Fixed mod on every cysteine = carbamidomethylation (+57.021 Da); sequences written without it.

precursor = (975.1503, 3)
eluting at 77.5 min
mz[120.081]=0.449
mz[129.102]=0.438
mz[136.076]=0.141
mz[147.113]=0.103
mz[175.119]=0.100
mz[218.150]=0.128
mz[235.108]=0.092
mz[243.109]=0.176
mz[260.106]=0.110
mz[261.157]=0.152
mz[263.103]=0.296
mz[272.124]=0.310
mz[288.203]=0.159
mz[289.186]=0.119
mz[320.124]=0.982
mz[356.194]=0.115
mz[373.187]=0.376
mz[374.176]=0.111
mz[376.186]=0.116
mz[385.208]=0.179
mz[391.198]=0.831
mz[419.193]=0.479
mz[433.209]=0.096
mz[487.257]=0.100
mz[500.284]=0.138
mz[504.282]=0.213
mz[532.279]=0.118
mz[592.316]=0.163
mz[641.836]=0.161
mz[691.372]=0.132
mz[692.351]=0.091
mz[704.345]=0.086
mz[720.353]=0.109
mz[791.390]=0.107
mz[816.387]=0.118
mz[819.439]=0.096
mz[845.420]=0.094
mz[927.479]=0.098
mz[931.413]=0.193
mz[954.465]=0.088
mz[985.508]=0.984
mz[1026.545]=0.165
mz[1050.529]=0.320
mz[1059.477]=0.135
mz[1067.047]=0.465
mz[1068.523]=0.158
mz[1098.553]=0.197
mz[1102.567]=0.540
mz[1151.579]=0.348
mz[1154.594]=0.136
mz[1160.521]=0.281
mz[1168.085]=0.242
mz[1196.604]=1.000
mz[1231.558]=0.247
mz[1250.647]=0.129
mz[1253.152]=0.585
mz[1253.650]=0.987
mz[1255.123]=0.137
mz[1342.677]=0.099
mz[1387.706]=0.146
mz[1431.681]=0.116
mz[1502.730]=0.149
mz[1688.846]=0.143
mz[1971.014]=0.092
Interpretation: FDGVLGMAYPAISVDHVTPVFDTAMAAK (0.99)
PTMs: none
Precursor mass error: -0.2 ppm
Cleavages seen: 18 of 27
Precursor neutral mass: 2922.429 Da
Annotated peaks: imm. F 120.081; y1-18 129.102; imm. Y 136.076; y1 147.113; y2 218.150; a2 235.108; int. GMA 260.106; b2 263.103; int. DGV 272.124; y3 289.186; b3 320.124; int. DGVL 385.208; a4 391.198; b4 419.193; a5 504.282; b5 532.279; y6 592.316; b8 791.390; y19(2+) 985.508; y10 1050.529; y20(2+) 1067.047; y21(2+) 1102.567; y11 1151.579; y22(2+) 1168.085; y23(2+) 1196.604; y12 1250.647; y13 1387.706; y14 1502.730; y16 1688.846
Likely co-fragmented peptide: KPTETQELVQQVLSLATQDSDNPDLR, charge 3, m/z 975.83; its peaks: y1 175.119; y2 288.203; y4 500.284; y7 816.387; b8 927.479; y8 931.413; b9 1026.545; y9 1059.477; y10 1160.521; y11 1231.558; y13 1431.681

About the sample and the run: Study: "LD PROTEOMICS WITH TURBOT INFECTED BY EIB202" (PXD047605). Taxonomy: Scophthalmus maximus. Recorded for this sample: material: liver lipid droplets; time: 48 hours post-injection; treatment: PBS injection (control). Proteins were digested with trypsin. Instrument and fragmentation method: Q Exactive HF, HCD.